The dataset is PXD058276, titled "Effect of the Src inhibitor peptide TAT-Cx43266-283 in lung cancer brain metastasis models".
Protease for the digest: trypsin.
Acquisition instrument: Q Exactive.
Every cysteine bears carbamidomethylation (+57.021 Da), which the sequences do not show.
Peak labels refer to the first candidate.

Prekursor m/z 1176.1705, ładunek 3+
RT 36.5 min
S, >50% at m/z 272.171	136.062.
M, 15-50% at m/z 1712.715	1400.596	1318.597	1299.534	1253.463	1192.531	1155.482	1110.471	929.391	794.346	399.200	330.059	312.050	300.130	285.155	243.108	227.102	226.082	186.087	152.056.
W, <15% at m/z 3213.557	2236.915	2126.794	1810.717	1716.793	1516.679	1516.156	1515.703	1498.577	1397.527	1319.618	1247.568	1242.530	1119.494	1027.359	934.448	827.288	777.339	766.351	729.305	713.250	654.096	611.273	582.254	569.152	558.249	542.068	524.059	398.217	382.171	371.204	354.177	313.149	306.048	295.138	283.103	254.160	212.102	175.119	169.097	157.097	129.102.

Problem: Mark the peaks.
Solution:
- y1, 175.119
- y2, 272.171
- y6, 713.250
- y7, 827.288
- y9, 1027.359
- y11, 1253.463
- y13, 1397.527
- y14, 1498.577
- y17, 1810.717
- b2, 157.097
- b3, 285.155
- b4, 399.200
- b6, 611.273
- b12, 1192.531
- b17, 1716.793
- b30^2, 1516.156
- y2-18, 254.160
- y4-98, 398.217
- y5-98, 558.249
- y7-98, 729.305
- y9-98, 929.391
- y11-98, 1155.482
- y12-98, 1242.530
- y13-98, 1299.534
- y17-98, 1712.715
- y21-18^2, 1110.471
- b4-17, 382.171
- b14-18, 1400.596
- a2, 129.102
- a4, 371.204
- int. AP, 169.097
- int. GQ, 186.087
- int. NP, 212.102
- int. PE, 227.102
- int. QN, 243.108
- int. PSQ-18, 295.138
- int. GQN, 300.130
- int. PSQ, 313.149

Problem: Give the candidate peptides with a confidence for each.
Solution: VGQNPDTASQGHPEVQAPSQTGSPEAENGCGS[+79.9663]PR
Confidence in the match: almost certain, 99%
Could also be: none

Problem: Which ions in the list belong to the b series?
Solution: b2, b3, b4, b6, b12, b17 and b30.

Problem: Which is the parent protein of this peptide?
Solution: CapZ-interacting protein (Rcsd1, Q3UZA1), residues 266 to 299.

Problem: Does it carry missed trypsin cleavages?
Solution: No site was missed.